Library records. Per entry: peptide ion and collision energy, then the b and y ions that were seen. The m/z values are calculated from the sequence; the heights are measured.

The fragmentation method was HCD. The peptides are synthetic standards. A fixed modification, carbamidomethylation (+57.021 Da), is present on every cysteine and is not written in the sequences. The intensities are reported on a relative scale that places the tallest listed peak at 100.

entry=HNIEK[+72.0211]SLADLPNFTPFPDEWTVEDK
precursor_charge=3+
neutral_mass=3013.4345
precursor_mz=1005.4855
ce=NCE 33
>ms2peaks
147.113=32 y1
252.109=12 b2
262.140=7 y2
365.193=8 b3
490.251=10 y4
494.236=15 b4
540.770=8 b9 2+
559.754=8 y9 2+
591.298=11 y5
694.352=35 b5
777.378=10 y6
781.384=21 b6
894.468=24 b7
906.420=17 y7
965.505=26 b8
1080.532=87 b9
1118.500=68 y9
1193.616=84 b10
1325.632=11 y22 2+
1362.621=100 y11
1463.669=19 y12
1610.737=10 y13
//

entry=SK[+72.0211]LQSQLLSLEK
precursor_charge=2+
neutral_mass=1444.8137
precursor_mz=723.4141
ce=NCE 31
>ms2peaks
147.113=9 y1
276.155=12 y2
288.155=100 b2
372.698=1 b6 2+
389.239=8 y3
401.239=34 b3
429.240=1 b7 2+
476.271=32 y4
485.782=1 b8 2+
523.298=1 y9 2+
529.298=5 b4
579.840=1 y10 2+
589.356=15 y5
616.330=2 b5
650.361=1 b11 2+
679.898=1 y11 2+
702.440=13 y6
744.389=1 b6
830.498=6 y7
857.473=3 b7
917.530=34 y8
970.557=1 b8
1045.589=28 y9
1057.589=1 b9
1158.673=39 y10
1170.673=1 b10
1358.789=1 y11
//

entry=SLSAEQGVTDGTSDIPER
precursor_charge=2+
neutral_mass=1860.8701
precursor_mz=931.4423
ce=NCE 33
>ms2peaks
175.119=51 y1
201.123=29 b2
288.155=15 b3
401.214=85 y3
514.298=59 y4
874.427=63 y8
989.453=25 y9
1090.501=100 y10
1189.570=16 y11
1246.591=63 y12
1374.650=31 y13
1503.692=16 y14
//

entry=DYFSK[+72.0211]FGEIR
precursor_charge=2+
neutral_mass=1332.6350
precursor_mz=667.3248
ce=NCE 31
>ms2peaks
175.119=37 y1
279.098=60 b2
288.203=39 y2
411.229=6 y6 2+
426.166=14 b3
454.745=2 y7 2+
474.267=44 y4
528.280=3 y8 2+
609.811=1 y9 2+
621.336=75 y5
713.314=3 b5
821.452=38 y6
908.484=100 y7
917.404=1 b7
1046.447=1 b8
1055.552=51 y8
1159.531=1 b9
//

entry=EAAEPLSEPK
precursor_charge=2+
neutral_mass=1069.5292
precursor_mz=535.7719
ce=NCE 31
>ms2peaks
147.113=31 y1
201.087=49 b2
244.166=23 y2
272.124=12 b3
287.166=1 y5 2+
335.692=25 y6 2+
373.208=2 y3
401.167=3 b4
435.732=1 y8 2+
460.240=18 y4
471.251=1 y9 2+
573.324=5 y5
670.377=100 y6
799.420=7 y7
870.457=13 y8
941.494=2 y9
//

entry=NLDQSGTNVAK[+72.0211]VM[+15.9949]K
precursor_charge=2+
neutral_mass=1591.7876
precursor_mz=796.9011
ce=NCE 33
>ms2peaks
147.113=14 y1
228.134=100 b2
294.148=58 y2
343.161=40 b3
393.217=50 y3
471.220=7 b4
558.252=9 b5
593.333=46 y4
664.370=60 y5
716.321=2 b7
763.438=23 y6
877.481=30 y7
929.432=6 b9
978.529=17 y8
1000.469=5 b10
1035.550=55 y9
1122.582=69 y10
1250.641=13 y11
1365.668=32 y12
//

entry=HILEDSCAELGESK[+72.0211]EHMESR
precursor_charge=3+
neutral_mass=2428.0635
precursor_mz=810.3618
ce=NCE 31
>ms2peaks
175.119=100 y1
251.150=91 b2
262.151=47 y2
364.234=18 b3
391.194=47 y3
394.671=4 y6 2+
463.705=6 b8 2+
493.277=16 b4
522.234=26 y4
538.245=4 y8 2+
608.304=33 b5
631.278=31 y10 2+
659.293=51 y5
687.820=7 y11 2+
695.336=40 b6
752.341=27 y12 2+
788.336=47 y6
867.875=7 y14 2+
926.404=15 b8
988.452=7 y7
1019.946=8 b17 2+
1075.484=14 y8
1168.530=19 b10
1225.552=26 b11
1261.548=54 y10
1374.632=29 y11
1503.674=15 y12
1574.712=3 y13
//

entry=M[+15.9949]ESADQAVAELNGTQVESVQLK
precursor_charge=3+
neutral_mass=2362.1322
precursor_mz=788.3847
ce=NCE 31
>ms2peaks
147.113=100 y1
244.166=27 y4 2+
260.197=38 y2
277.085=21 b2
364.117=8 b3
388.255=55 y3
435.154=13 b4
465.766=9 y8 2+
487.324=18 y4
550.181=13 b5
574.356=40 y5
678.240=16 b6
703.398=53 y6
749.277=73 b7
802.467=49 y7
848.345=48 b8
919.383=9 b9
930.525=38 y8
1031.573=8 y9
1048.425=18 b10
1088.595=16 y10
1108.556=2 y21 2+
1202.638=31 y11
1315.722=10 y12
1332.574=9 b13
1515.801=5 y14
1614.870=3 y15
//

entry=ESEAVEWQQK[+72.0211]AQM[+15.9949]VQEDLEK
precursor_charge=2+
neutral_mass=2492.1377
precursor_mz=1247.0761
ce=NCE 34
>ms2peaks
147.113=69 y1
346.124=80 b3
417.162=88 b4
504.266=68 y4
633.309=84 y5
761.368=100 y6
//

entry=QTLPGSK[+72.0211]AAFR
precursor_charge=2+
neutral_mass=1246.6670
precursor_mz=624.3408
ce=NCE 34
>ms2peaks
175.119=15 y1
230.114=13 b2
322.187=2 y2
343.198=4 b3
393.224=2 y3
453.246=38 y8 2+
464.262=5 y4
509.788=2 y9 2+
584.304=2 b6
664.378=3 y5
751.410=6 y6
808.431=17 y7
905.484=100 y8
1018.568=15 y9
1119.616=3 y10
//

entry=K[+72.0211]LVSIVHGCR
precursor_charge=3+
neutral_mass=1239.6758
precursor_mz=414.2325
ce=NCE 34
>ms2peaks
175.119=100 y1
196.589=9 y3 2+
314.207=22 b2
392.171=8 y3
413.276=20 b3
529.230=6 y4
//

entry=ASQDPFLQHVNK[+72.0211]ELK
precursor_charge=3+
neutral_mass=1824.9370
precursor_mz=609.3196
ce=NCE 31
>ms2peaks
147.113=25 y1
159.076=20 b2
260.197=18 y2
287.135=5 b3
389.239=8 y3
402.162=9 b4
534.296=7 y8 2+
589.356=1 y4
590.838=11 y9 2+
619.302=1 b11 2+
664.372=9 y10 2+
703.398=23 y5
712.898=100 y11 2+
759.367=2 b7
770.412=9 y12 2+
802.467=15 y6
834.441=7 y13 2+
939.526=17 y7
1067.584=7 y8
1180.668=9 y9
1327.737=1 y10
1424.790=1 y11
//

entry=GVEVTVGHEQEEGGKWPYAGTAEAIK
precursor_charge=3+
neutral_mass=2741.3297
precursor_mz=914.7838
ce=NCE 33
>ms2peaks
147.113=14 y1
157.097=30 b2
260.197=9 y2
286.140=42 b3
331.234=8 y3
385.208=11 b4
460.277=7 y4
486.256=8 b5
510.772=12 y10 2+
531.314=6 y5
603.811=5 y11 2+
632.361=3 y6
689.383=16 y7
760.420=17 y8
779.405=5 b8
861.908=9 b16 2+
908.447=6 b9
923.483=13 y9
1020.536=100 y10
1036.506=7 b10
1051.003=6 y19 2+
1079.514=12 y20 2+
1129.048=8 y21 2+
1165.548=7 b11
1179.572=10 y22 2+
1206.615=18 y11
1229.106=3 y23 2+
1293.627=3 y24 2+
1294.591=15 b12
1351.612=8 b13
1408.634=15 b14
1448.753=5 y14
1536.729=8 b15
1722.808=3 b16
//